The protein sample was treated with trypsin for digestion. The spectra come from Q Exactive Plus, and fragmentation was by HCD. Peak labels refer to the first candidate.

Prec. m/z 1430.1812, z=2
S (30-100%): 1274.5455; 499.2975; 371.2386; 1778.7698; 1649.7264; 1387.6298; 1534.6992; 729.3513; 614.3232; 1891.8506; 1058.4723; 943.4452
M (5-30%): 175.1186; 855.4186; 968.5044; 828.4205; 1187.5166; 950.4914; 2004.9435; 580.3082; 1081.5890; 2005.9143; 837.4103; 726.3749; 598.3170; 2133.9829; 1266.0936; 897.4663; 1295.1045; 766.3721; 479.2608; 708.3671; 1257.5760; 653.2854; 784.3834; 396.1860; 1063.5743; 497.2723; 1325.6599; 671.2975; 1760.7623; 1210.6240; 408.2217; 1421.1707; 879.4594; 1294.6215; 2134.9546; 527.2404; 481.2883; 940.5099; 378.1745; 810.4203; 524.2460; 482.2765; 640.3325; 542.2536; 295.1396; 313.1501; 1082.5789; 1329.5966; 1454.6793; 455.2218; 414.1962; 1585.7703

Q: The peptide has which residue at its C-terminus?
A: That is arginine (R).

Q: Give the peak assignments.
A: 175.1186 is y1 | 313.1501 is int. ASGP | 371.2386 is y3 | 408.2217 is b5-H2O | 479.2608 is b6-H2O | 481.2883 is y4-H2O | 482.2765 is y4-NH3 | 497.2723 is b6 | 499.2975 is y4 | 580.3082 is b7-H2O | 598.3170 is b7 | 614.3232 is y5 | 640.3325 is int. PATQEL | 708.3671 is b8-H2O | 726.3749 is b8 | 729.3513 is y6 | 828.4205 is y7 | 837.4103 is b9-H2O | 855.4186 is b9 | 940.5099 is a10 | 943.4452 is y8 | 950.4914 is b10-H2O | 968.5044 is b10 | 1058.4723 is y9 | 1063.5743 is b11-H2O | 1081.5890 is b11 | 1187.5166 is y10 | 1210.6240 is b12 | 1257.5760 is y22-NH3^2 | 1266.0936 is y22^2 | 1274.5455 is y11 | 1325.6599 is b13 | 1329.5966 is y24-NH3^2 | 1387.6298 is y12 | 1421.1707 is p-H2O^2 | 1534.6992 is y13 | 1649.7264 is y14 | 1760.7623 is y15-H2O | 1778.7698 is y15 | 1891.8506 is y16 | 2004.9435 is y17 | 2133.9829 is y18

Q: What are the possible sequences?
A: {"LASGPATQELLEDFLSEDDVDDQPVR": "very high"}

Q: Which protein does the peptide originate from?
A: MACPF domain-containing protein (Mp_3g11590, A0AAF6AZR5), residues 326 to 351; number of other genes with the same peptide: 1.